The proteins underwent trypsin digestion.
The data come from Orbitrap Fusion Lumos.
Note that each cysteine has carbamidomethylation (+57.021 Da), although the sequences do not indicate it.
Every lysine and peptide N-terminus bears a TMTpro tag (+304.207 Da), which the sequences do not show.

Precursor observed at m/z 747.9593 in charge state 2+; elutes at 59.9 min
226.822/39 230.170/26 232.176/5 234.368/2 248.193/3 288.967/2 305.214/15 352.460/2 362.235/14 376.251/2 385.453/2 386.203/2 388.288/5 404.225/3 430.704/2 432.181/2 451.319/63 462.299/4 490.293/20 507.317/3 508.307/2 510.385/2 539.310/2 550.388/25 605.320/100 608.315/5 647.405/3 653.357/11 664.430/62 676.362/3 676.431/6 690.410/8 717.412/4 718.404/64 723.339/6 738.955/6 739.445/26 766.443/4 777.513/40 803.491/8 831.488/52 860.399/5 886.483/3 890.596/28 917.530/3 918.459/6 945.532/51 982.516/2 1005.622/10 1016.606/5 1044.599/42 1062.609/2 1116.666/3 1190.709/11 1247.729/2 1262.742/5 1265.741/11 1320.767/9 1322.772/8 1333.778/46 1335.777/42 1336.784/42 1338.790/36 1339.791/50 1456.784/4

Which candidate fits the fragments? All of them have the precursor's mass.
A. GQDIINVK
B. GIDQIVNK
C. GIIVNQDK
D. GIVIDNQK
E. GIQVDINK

Option A.

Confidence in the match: 0.99
Ions assigned: intact tag = 305.214, b1 = 362.235, y1 = 451.319, a2 = 462.299, b2 = 490.293, y2 = 550.388, b3 = 605.320, y3-NH3 = 647.405, y3 = 664.430, a4 = 690.410, b4 = 718.404, precursor-H2O^2+ = 738.955, precursor-NH3^2+ = 739.445, y4 = 777.513, a5 = 803.491, b5 = 831.488, y5 = 890.596, a6 = 917.530, b6 = 945.532, y6 = 1005.622, a7 = 1016.606, b7 = 1044.599, y7-NH3 = 1116.666